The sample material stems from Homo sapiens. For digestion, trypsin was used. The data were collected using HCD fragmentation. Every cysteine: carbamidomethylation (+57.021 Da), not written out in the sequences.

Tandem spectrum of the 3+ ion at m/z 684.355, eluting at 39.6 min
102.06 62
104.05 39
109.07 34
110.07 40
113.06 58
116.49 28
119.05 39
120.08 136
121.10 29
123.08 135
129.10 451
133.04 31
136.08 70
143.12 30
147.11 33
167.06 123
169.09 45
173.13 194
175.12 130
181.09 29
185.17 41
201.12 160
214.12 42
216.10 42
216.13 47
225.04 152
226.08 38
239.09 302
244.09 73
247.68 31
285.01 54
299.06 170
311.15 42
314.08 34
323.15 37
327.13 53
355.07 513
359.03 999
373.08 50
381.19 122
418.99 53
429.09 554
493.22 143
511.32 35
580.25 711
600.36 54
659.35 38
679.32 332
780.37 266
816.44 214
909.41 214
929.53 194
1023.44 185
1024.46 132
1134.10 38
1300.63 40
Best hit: SLSKIASELVNETVSACSR (0.99)
Modifications: only the fixed ones | Chemical formula: C84H147N25O32S | Calculated monoisotopic mass: 2050.0365 Da | Share of listed intensity explained: 37% | Cleavages seen: 11 of 18 | From protein: A-kinase anchor protein 3 (AKAP3, O75969) | Position in protein: 170-188 | Species: Homo sapiens | Residues whose order the peaks leave open: S1-L2, S3-A6, S7-E8, A16-S18
Peak labels: 175.12 is y1; 493.22 is y4; 580.25 is y5; 679.32 is y6; 780.37 is y7; 909.41 is y8; 1023.44 is y9; 201.12 is b2; 600.36 is b6; 816.44 is b8; 929.53 is b9; 511.32 is b5-H2O; 173.13 is a2; 102.06 is E immonium; 133.04 is C(cam) immonium